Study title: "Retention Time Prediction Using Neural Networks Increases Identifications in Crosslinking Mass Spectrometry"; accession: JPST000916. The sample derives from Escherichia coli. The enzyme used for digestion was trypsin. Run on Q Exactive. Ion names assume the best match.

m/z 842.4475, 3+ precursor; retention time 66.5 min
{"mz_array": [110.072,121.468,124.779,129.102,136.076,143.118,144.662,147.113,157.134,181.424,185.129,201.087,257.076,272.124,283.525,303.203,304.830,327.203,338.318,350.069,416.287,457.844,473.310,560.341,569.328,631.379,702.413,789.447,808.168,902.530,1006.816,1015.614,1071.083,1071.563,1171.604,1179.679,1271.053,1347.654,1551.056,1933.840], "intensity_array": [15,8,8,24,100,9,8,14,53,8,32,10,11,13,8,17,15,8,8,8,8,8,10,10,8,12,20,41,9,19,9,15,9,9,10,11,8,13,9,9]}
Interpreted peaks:
129.102  y1-H2O
136.076  imm(Y)
147.113  y1
157.134  a2
185.129  b2
201.087  internal-AE
272.124  internal-AEA
303.203  y3
327.203  internal-GLGV
416.287  y4
473.310  y5
560.341  y6
569.328  b6
631.379  y7
702.413  y8
789.447  y9
902.530  y10
1015.614  y11
1347.654  b12
Candidates, best first:
* AIAEALGWEDKYYLISAASGLGVK (0.99)
PTMs: none
Formula: C117H181N27O35
Precursor error: -0.3 ppm
Matched intensity: 69%
Protein match: GTPase Obg (obg, Q8X9K7)
Residues: 299-322